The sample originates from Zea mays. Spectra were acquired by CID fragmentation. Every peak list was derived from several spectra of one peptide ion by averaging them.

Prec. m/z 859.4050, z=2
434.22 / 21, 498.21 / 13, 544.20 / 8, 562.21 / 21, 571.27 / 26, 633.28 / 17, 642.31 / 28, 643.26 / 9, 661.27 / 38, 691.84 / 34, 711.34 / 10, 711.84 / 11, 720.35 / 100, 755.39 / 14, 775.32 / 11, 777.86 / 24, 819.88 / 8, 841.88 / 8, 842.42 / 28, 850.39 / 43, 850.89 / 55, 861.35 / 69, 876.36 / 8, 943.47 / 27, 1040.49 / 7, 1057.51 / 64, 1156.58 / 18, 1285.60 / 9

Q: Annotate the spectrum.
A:
434.22 → y4
571.27 → y5
642.31 → y6
755.39 → y7
842.42 → y8
943.47 → y9
1057.51 → y10
1156.58 → y11
691.84 → y13^2
720.35 → y14^2
777.86 → y15^2
562.21 → b5
661.27 → b6
775.32 → b7
876.36 → b8
1040.49 → y10-NH3
711.34 → y14-H2O^2
711.84 → y14-NH3^2
544.20 → b5-H2O
643.26 → b6-H2O
633.28 → a6
850.39 → parent-H2O^2
850.89 → parent-NH3^2

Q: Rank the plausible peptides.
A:
1) YDGPEVNTSLAHSEAK, probability 99%

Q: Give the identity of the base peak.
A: At m/z 720.35 the ion is y14^2, which denotes the last 14 residues (GPEVNTSLAHSEAK), charge 2+.

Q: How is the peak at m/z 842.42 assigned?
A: Ion: y8. m/z: 842.42. Corresponds to the last 8 residues (SLAHSEAK), charge 1+.